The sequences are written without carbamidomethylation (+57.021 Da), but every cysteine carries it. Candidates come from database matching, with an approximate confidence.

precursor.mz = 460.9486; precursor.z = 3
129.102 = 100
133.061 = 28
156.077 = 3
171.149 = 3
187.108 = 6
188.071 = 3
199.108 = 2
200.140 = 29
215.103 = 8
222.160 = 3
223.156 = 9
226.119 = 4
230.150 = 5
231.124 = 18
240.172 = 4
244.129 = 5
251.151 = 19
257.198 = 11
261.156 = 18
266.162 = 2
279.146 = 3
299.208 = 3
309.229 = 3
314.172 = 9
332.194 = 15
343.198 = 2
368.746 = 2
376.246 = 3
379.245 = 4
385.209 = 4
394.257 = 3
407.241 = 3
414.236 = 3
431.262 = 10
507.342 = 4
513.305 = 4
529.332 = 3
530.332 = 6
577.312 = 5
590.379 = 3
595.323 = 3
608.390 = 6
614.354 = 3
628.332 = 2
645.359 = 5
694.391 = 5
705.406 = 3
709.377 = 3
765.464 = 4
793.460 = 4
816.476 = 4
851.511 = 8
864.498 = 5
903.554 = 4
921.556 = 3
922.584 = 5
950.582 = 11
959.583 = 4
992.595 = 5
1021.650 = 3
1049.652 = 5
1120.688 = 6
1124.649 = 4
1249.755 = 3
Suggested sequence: KKHLTKDVVAKN
Confidence: confident
Formula: C61H109N19O17; Calculated monoisotopic mass: 1379.8249 Da; Error: -0.7 ppm; Intensity explained: 78%; Protein: Probable arginine kinase ZC434.8 (ZC434.8, Q27535); Protein positions: 29-40; Organism: Caenorhabditis elegans; Precursor neutral mass: 1379.824 Da; Peptide ends: one end was not made by the enzyme
Marked peaks:
129.10 b2^2+
133.06 y1
187.11 DV-CO internal
200.14 AK internal
215.10 DV internal
223.16 HL-CO internal
230.15 TK internal
240.17 b2-NH3
244.13 y2-NH3
251.15 HL internal
257.20 b2
261.16 y2
266.16 KH internal
299.21 VAK internal
314.17 DVV internal
332.19 y3
343.20 KDV internal
368.75 b6^2+
376.25 b3-H2O
379.25 KHL internal
385.21 DVVA internal
394.26 b3
414.24 y4-NH3
431.26 y4
507.34 b4
513.31 y5-NH3
530.33 y5
590.38 b5-H2O
608.39 b5
628.33 y6-NH3
645.36 y6
851.51 b7
922.58 a8
950.58 b8
1021.65 a9
1049.65 b9
1120.69 b10
1124.65 y10

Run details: The biological material was derived from Caenorhabditis elegans. Digestion was done with chymotrypsin.